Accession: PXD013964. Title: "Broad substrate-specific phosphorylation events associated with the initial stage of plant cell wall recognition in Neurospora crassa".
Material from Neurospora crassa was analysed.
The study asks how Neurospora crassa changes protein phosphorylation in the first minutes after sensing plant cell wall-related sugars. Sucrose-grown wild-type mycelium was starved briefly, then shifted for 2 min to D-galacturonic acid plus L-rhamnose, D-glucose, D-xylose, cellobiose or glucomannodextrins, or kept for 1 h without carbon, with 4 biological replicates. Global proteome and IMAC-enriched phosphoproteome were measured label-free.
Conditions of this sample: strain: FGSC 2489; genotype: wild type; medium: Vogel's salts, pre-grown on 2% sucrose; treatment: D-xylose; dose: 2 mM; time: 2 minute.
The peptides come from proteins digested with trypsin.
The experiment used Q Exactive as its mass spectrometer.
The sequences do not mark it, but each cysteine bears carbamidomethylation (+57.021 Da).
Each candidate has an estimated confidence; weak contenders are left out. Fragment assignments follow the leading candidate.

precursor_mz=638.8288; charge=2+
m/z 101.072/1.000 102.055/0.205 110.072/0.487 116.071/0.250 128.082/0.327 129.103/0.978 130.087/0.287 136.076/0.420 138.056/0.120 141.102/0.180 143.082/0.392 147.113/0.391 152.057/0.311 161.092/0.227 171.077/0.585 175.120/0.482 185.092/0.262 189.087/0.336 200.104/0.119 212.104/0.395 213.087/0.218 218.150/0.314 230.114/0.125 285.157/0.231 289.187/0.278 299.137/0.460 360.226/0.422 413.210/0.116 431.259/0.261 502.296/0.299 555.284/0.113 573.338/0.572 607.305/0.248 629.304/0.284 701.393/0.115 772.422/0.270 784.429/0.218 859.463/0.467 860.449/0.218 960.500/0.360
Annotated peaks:
y1 +K	147.113
y2 +A	218.150
y3 +A	289.187
y4 +A	360.226
y5 +A	431.259
y6 +A	502.296
y7 +A	573.338
y8 +Q	701.393
y9 +A	772.422
y10 +S	859.463
y11 +T	960.500
b2 +ST	189.087
y1-H2O	129.103
y1-NH3	130.087
b2-H2O	171.077
b3-H2O	299.137
a2	161.092
internal AA	143.082
internal AQ	200.104
internal TQ-H2O	212.104
internal TQ	230.114
internal AAAA	285.157
immonium Q	101.072
Top candidate: STQTSAQAAAAAAK
Confidence: confident, 99%
Chemical formula: C51H89N17O21 | Error: +0.9 ppm | Backbone bonds with an ion: 12 of 13 | Protein match: PHD finger and BAH domain-containing protein (NCU07412, Q7S1G1) | Residues: 88-101 | Neutral mass: 1275.643 Da | Order not fixed by the main ion series: S1-T2